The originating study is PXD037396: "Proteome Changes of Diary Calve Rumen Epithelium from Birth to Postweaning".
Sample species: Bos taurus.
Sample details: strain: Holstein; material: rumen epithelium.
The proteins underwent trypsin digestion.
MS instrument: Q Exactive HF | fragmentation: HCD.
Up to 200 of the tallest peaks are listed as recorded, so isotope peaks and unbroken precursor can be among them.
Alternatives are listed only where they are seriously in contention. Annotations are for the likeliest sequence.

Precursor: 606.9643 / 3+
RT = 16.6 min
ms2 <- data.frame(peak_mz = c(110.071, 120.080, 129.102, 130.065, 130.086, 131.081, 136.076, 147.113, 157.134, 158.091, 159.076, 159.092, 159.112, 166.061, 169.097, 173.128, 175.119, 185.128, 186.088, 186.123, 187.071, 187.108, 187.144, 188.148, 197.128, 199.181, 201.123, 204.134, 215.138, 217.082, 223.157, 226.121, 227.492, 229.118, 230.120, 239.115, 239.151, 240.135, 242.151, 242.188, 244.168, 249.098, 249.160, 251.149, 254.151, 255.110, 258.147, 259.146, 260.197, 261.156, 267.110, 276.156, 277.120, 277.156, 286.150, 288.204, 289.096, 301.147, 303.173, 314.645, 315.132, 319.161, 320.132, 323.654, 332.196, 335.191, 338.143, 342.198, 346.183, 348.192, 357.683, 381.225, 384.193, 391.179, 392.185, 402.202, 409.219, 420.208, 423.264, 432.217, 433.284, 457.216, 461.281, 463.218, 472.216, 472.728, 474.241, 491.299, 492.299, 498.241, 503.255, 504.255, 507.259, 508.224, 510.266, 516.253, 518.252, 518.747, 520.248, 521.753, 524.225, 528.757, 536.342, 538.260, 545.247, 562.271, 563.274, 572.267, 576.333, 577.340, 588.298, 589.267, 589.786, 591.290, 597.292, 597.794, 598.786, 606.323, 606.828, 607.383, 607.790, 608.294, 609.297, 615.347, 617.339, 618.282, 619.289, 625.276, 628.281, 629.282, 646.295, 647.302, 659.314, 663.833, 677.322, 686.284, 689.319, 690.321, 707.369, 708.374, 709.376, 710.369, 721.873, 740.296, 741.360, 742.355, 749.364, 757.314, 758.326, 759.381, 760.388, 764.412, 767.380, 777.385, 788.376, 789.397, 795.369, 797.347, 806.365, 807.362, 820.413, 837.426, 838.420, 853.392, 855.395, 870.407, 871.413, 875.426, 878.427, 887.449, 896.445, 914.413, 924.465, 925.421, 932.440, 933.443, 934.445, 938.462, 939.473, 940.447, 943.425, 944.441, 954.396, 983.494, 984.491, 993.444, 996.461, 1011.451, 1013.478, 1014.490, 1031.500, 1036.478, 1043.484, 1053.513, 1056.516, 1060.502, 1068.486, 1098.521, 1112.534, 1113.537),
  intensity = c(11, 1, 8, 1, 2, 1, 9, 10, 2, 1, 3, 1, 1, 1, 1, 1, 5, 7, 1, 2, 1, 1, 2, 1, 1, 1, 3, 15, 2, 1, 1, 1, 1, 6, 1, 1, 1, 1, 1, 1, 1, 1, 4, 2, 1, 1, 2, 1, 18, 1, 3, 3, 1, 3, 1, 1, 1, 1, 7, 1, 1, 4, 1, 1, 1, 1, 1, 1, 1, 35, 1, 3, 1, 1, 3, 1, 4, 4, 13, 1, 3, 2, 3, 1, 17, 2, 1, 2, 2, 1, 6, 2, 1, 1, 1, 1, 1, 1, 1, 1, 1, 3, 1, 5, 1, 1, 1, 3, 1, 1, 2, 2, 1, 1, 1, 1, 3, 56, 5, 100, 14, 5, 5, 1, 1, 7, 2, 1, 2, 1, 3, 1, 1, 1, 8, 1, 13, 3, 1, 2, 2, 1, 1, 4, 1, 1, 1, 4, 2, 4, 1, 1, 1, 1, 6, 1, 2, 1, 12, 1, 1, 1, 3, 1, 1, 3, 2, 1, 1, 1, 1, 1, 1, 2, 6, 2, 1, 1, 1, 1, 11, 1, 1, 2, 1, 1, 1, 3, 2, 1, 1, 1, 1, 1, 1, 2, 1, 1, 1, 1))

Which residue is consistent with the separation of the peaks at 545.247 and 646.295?
Difference 101.048, in line with threonine (T) (residue mass 101.048).

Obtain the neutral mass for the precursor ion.
Using (m/z − 1.00728) × 3, the mass is 1817.871 Da.

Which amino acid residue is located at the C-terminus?
Arginine, symbol R.

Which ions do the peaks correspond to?
175.12	y1
303.17	y2
432.22	y3
503.26	y4
618.28	y5
689.32	y6
788.38	y7
875.43	y8
932.44	y9
1060.50	y10
545.25	b4
646.30	b5
323.65	b5^2+
759.38	b6
887.45	b7
944.44	b8
472.73	b8^2+
1031.50	b9
516.25	b9^2+
158.09	y1-17
286.15	y2-17
914.41	y9-18
1043.48	y10-17
521.75	y10-18^2+
239.15	b2-18
240.14	b2-17
120.08	b2-18^2+
628.28	b5-18
314.65	b5-18^2+
315.13	b5-17^2+
741.36	b6-18
742.36	b6-17
870.41	b7-17
1013.48	b9-18
1112.53	b10-18
504.26	y4 M+1
619.29	y5 M+1
629.28	b5-18 M+1
647.30	b5 M+1
690.32	y6 M+1
760.39	b6 M+1
871.41	b7-17 M+1
933.44	y9 M+1
934.45	y9 M+2
1113.54	b10-18 M+1

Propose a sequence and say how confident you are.
KQC[Carbamidomethyl]QTLQGSVADAEQR [0.99]

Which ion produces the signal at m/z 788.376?
m/z: 788.376 | Ion: y7 | Description: the last 7 residues (VADAEQR), charge 1+

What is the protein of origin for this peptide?
KRT4 protein (KRT4, A4IFP2), residues 384 to 399.

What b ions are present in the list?
b4, b5, b6, b7, b8 and b9.